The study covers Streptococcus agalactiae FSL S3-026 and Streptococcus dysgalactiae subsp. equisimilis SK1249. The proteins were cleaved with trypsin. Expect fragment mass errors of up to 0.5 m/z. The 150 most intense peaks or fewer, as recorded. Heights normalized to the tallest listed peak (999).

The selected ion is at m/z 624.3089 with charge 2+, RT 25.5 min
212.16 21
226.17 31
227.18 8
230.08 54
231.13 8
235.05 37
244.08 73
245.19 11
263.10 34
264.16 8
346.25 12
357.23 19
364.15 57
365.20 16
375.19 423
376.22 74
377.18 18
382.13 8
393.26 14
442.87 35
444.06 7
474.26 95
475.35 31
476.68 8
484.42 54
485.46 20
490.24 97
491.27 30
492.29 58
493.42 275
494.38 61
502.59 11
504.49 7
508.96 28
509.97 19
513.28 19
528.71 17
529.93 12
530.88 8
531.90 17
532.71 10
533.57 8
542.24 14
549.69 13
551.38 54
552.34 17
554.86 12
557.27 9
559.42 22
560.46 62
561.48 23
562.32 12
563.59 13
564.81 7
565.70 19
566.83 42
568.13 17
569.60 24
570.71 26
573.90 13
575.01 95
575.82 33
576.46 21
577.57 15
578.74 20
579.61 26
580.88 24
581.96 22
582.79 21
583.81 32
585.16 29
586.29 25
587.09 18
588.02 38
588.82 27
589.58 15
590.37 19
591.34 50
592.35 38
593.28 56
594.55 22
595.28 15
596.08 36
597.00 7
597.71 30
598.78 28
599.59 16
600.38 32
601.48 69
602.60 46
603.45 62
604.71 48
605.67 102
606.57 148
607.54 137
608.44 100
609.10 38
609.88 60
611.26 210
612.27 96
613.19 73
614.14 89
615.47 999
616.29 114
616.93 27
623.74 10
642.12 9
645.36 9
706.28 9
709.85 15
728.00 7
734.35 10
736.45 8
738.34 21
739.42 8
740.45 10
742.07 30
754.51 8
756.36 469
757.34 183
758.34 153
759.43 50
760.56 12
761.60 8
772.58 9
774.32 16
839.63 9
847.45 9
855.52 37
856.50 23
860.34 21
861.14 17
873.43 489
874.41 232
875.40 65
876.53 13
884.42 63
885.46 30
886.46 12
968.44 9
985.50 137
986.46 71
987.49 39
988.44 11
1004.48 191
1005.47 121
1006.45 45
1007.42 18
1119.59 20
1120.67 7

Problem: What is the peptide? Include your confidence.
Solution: VYTKHEDMPK
Posterior probability: 99%

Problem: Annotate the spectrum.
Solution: y2-H2O (226.17), y2 (244.08), b2 (263.10), b3 (364.15), b3 13C (365.20), y3 (375.19), y3 13C (376.22), b4-H2O (474.26), y4 (490.24), y4 13C (491.27), b4 (492.29), y8++ (493.42), y9++ (575.01), b5-H2O (611.26), b5-H2O 13C (612.27), precursor-H2O++ (615.47), y6-H2O (738.34), y6-H2O 13C (739.42), y6 (756.36), y6 13C (757.34), b7 (873.43), b7 13C (874.41), y7 (884.42), y7 13C (885.46), y8 (985.50), b8 (1004.48), b8 13C (1005.47)

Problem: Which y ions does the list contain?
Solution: y2, y3, y4, y6, y7, y8 and y9.

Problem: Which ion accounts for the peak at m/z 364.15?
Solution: Peak m/z 364.15 -> b3: the first 3 residues (VYT), charge 1+.

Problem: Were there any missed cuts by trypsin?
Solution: Yes, 1; the enzyme did not cut after K4.